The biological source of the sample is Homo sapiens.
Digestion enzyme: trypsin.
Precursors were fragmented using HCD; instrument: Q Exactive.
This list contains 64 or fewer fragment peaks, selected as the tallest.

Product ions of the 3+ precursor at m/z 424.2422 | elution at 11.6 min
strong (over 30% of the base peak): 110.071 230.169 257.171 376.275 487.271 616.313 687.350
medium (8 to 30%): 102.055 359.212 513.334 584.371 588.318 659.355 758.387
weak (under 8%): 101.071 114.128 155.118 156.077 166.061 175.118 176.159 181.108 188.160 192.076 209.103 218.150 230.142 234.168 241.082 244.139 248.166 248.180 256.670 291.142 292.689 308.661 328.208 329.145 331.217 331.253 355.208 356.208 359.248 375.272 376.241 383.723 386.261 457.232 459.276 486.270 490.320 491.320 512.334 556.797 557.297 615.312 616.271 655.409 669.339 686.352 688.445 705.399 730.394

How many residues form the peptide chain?
A total of 7 residues.

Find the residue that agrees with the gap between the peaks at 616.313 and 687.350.
Difference 71.037, in line with alanine (A) (residue mass 71.037).

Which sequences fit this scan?
(+229.16)-EQEAAHK(+229.16) (prob. 0.99)

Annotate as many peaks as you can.
y1 376.275
y2 513.334
y2²⁺ 257.171
y3 584.371
y3²⁺ 292.689
y4 655.409
y4²⁺ 328.208
b1 359.212
b2 487.271
b3 616.313
b4 687.350
b5 758.387
y1-NH3 359.248
y5-H2O²⁺ 383.723
b4-H2O 669.339
a1 331.217
a2 459.276
a3 588.318
a4 659.355
a5 730.394
AH-CO internal 181.108
AH internal 209.103
QEA internal 329.145
Imm-Q 101.071
Imm-E 102.055
Imm-H 110.071
cleaved tag 230.169

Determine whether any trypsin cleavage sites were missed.
No, none.